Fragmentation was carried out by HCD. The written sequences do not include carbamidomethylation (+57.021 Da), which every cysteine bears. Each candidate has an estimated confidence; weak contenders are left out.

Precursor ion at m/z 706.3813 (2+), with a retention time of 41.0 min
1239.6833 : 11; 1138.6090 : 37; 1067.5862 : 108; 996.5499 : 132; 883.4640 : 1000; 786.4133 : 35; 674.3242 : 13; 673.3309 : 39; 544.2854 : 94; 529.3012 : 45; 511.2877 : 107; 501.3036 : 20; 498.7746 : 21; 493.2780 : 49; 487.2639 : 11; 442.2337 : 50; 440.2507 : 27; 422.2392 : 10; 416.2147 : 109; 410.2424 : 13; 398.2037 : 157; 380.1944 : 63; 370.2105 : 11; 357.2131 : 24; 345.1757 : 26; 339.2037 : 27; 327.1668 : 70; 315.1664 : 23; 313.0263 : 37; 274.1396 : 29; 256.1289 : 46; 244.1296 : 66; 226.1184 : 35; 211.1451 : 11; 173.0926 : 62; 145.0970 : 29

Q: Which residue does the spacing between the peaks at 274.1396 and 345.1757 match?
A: The spacing comes out at 71.0361. That corresponds to alanine (A), residue mass 71.0371.

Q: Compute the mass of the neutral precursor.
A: Evaluating 2 × (m/z − 1.00728) gives 1410.748 Da.

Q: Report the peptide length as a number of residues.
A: 15 residues in total.

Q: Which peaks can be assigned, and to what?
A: {"a2": 145.0970, "b2": 173.0926, "internal-LP": 211.1451, "internal-ATA-H2O": 226.1184, "internal-ATA": 244.1296, "b3-H2O": 256.1289, "b3": 274.1396, "internal-ATAA": 315.1664, "b4-H2O": 327.1668, "b4": 345.1757, "internal-TAAL": 357.2131, "b5-H2O": 398.2037, "b5": 416.2147, "y9 2+": 442.2337, "y5": 487.2639, "y10 2+": 498.7746, "a6": 501.3036, "b6-H2O": 511.2877, "b6": 529.3012, "y6": 544.2854, "y7": 673.3309, "y8": 786.4133, "y9": 883.4640, "y10": 996.5499, "y11": 1067.5862, "y12": 1138.6090, "y13": 1239.6833}

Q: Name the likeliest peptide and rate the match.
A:
* TATAALPLEGGPTGR - almost certain, 99%

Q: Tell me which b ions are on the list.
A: b2, b3, b4, b5 and b6.

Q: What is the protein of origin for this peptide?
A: Cortistatin (CORT, O00230), residues 16 to 30.

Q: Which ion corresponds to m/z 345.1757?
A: The peak at m/z 345.1757 is the ion b4, which here means the first 4 residues (TATA), charge 1+.

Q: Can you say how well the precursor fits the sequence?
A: Error +1.0 ppm vs. calculated m/z 706.3806.